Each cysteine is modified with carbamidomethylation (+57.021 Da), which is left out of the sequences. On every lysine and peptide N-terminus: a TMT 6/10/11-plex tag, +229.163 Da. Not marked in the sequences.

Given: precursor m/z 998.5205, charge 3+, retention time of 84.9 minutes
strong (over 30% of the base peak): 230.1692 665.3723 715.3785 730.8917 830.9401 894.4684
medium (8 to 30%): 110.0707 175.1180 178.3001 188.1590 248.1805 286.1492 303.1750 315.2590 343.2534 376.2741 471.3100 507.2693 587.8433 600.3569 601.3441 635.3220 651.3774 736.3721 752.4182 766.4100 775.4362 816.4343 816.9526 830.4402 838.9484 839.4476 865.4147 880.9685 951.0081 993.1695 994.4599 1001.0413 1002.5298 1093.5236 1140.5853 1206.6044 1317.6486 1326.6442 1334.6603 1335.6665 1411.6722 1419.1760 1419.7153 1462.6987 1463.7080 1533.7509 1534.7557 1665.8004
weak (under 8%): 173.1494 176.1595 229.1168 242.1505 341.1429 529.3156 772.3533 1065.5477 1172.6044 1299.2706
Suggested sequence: LQEDKEQMAQQLVEETQGFQR
Confidence in the match: 99%
Not ruled out: none found
Modified residues: only the fixed ones
Chemical formula: C122[13C]8H211N33[15N]2O43S
Monoisotopic mass: 2992.5330 Da
Precursor mass error: +2.2 ppm
Explained intensity: 66%
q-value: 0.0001
Organism: Mus musculus
Stretches of unproven order: K5-E6, G18-F19
Interpreted peaks: 175.1180 y1, 229.1168 internal VE, 230.1692 tag ion, 242.1505 internal QL, 286.1492 y2-NH3, 303.1750 y2, 315.2590 a1, 343.2534 b1, 471.3100 b2, 507.2693 y4, 600.3569 b3, 601.3441 b6^2, 635.3220 y5, 665.3723 b7^2, 715.3785 b4, 730.8917 b8^2, 736.3721 y6, 766.4100 b9^2, 830.4402 b10^2, 830.9401 b10^2 isotope, 865.4147 y7, 894.4684 b11^2, 951.0081 b12^2, 994.4599 y8, 1093.5236 y9, 1206.6044 y10, 1317.6486 y11-NH3, 1334.6603 y11, 1335.6665 y11 isotope, 1533.7509 y13, 1534.7557 y13 isotope

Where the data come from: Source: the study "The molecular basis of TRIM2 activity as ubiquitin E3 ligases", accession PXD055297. The study covers Homo sapiens and Mus musculus. The sample: method: TMT isobaric labelling, high pH reversed-phase fractionation, nanoLC-MS/MS DDA; fraction: fraction 11. The protease here was trypsin. Fragment ions were generated by HCD.